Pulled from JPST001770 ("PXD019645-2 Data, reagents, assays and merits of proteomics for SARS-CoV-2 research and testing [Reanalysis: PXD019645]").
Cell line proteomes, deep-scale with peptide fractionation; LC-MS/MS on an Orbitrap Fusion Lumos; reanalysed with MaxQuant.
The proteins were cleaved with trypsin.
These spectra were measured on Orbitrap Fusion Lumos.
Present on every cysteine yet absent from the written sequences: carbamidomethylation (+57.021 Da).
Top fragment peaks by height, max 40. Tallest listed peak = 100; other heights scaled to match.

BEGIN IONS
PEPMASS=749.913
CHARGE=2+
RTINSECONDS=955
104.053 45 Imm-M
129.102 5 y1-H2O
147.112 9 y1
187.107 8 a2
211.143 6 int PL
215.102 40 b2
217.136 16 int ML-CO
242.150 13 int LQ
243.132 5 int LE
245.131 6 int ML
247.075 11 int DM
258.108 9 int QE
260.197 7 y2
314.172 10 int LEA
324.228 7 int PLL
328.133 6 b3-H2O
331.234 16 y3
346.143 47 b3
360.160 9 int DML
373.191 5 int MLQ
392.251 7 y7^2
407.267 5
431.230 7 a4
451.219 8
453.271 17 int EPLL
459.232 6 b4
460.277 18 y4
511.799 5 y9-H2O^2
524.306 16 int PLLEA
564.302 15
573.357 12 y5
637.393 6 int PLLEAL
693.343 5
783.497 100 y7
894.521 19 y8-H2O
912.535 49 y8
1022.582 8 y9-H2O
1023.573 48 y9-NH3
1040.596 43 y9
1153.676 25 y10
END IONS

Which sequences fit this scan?
VDMLQEPLLEALK, 99%